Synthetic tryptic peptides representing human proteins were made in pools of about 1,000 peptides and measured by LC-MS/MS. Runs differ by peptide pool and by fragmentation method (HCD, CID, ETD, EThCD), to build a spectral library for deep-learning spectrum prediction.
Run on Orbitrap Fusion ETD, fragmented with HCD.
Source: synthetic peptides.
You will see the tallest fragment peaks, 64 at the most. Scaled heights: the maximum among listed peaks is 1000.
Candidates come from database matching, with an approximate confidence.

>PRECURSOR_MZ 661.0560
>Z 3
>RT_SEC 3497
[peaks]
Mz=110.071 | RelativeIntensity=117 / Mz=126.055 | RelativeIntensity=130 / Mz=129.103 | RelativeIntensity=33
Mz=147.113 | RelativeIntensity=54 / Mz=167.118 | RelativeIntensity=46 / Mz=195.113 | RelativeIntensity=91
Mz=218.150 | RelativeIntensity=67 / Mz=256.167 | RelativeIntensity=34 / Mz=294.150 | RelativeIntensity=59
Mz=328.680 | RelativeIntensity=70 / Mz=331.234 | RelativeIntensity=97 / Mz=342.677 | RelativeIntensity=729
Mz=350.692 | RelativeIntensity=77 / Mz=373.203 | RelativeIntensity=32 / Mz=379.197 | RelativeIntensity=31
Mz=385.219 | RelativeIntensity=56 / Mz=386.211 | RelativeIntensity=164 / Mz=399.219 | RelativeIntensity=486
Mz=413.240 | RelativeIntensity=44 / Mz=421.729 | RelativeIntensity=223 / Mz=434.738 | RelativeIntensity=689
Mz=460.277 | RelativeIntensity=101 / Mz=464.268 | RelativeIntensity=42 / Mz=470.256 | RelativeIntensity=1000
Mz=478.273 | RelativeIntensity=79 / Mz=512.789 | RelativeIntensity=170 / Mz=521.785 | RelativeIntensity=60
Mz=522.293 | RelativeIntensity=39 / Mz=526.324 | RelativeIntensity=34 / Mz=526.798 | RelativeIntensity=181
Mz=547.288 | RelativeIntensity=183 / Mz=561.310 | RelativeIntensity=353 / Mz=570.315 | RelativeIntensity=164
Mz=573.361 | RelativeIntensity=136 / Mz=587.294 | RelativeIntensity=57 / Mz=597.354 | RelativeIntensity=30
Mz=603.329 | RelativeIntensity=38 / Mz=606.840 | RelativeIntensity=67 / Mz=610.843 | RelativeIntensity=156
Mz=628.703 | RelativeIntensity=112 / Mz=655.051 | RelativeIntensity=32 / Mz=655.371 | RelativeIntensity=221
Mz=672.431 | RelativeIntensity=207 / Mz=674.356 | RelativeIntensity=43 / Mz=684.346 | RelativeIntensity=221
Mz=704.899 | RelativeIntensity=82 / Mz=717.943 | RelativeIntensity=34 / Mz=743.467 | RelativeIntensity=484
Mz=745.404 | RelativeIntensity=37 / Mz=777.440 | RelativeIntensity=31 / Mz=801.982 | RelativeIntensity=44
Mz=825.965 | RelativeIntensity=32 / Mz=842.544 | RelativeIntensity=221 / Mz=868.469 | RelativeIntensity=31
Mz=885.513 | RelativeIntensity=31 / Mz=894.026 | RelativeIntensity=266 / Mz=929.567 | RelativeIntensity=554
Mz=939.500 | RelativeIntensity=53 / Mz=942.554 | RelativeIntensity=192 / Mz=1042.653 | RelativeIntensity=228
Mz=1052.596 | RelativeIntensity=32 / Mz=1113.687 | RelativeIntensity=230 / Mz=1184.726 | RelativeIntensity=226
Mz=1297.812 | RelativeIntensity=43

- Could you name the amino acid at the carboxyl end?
  K, that is, lysine.

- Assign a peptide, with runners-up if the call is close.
  PPPSPAHLAALSVAVIELAK (near certain, 99%)

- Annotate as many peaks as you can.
  110.071,imm. H
129.103,y1-H2O
147.113,y1
167.118,a2
195.113,b2
218.150,y2
256.167,internal LAA
331.234,y3
342.677,b7++
379.197,b4
399.219,b8++
413.240,internal AVIE
434.738,b9++
460.277,y4
470.256,b10++
526.798,b11++
547.288,b6
561.310,b12-H2O++
570.315,b12++
573.361,y5
587.294,internal PPSPAH
603.329,internal PSPAHL
610.843,b13-H2O++
628.703,y19+++
655.051,parent-H2O+++
655.371,b14++
672.431,y6
684.346,b7
704.899,b15++
717.943,y14++
743.467,y7
801.982,y16++
825.965,b17++
868.469,b9
885.513,y18-NH3++
894.026,y18++
929.567,y9
939.500,b10
942.554,y19++
1042.653,y10
1052.596,b11
1113.687,y11
1184.726,y12
1297.812,y13